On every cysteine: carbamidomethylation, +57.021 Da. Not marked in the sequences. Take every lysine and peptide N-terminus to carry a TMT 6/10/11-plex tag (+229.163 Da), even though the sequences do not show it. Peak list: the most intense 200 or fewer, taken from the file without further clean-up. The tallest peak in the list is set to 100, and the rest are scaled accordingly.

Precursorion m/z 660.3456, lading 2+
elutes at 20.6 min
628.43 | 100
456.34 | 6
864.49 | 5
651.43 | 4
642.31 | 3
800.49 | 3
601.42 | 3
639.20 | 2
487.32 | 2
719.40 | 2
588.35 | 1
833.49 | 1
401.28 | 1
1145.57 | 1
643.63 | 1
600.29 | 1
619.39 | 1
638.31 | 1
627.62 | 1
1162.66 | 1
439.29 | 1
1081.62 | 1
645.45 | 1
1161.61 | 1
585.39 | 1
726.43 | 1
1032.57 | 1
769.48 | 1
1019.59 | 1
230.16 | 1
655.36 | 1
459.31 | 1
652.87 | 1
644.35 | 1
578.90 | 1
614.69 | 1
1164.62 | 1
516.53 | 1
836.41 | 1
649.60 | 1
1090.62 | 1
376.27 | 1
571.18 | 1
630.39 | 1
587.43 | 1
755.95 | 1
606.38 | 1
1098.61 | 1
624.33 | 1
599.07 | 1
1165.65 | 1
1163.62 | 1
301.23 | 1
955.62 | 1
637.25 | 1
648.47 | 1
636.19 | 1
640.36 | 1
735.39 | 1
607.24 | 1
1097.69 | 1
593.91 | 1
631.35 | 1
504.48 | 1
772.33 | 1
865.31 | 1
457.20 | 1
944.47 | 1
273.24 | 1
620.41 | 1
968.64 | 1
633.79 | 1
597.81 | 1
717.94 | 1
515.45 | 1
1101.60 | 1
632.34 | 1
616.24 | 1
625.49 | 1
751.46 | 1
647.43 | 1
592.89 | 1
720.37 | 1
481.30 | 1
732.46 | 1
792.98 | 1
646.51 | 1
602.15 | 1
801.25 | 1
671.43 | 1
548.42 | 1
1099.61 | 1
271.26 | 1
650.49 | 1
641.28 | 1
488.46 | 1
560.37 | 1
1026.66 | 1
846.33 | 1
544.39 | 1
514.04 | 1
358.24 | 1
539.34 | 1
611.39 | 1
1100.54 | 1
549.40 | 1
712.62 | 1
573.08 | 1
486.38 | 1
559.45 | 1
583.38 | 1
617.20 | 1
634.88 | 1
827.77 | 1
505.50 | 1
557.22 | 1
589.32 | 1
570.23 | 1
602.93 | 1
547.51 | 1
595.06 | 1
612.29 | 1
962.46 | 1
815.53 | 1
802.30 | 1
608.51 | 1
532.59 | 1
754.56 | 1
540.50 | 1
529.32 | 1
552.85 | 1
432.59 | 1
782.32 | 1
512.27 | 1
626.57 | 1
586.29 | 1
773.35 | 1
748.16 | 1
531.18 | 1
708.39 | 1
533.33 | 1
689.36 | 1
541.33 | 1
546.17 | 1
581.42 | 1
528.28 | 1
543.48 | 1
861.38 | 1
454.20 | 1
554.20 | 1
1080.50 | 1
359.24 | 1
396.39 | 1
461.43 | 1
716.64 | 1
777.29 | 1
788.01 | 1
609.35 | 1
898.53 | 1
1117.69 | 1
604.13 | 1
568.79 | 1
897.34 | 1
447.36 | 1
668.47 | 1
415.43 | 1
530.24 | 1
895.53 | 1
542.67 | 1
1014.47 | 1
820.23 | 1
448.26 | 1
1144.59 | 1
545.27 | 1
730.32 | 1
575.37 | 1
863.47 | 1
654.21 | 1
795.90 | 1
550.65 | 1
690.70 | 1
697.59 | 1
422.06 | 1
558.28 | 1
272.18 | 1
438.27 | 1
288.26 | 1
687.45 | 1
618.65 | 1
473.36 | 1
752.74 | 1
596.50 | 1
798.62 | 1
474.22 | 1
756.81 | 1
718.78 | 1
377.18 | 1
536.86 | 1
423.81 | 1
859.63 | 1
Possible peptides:
1. AGETM(ox)EPALR [90%]
Elemental formula: C52[13C]4H95N14[15N]O19S; Bond coverage: 1 of 9; Protein: Uridine-cytidine kinase-like 1 (UCKL1, Q9NWZ5); Residues: 402-411; Organism: Homo sapiens; Observed mass: 1318.677 Da; Residues whose order the peaks leave open: A1-E6, P7-R10
Interpreted peaks:
- y4, 456.34
- y4 M+1, 457.20
- p-H2O 2+, 651.43
- b6, 864.49
- b6 M+1, 865.31

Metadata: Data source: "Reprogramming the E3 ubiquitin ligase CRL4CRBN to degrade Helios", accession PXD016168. Material from Homo sapiens was analysed. Sample details: run type: fraction series; strain: Jurkat; material: cells; health: T-cell acute lymphoblastic leukemia cell line; time: 4 hours; tmt channels: vehicle (DMSO) x3, ALV1 1 µM, ALV2 1 µM; fraction: 10. Protease used: trypsin. The fragmentation method was CID, and the measurements were made on Orbitrap Fusion Lumos. Expect fragment mass errors of up to 0.5 m/z.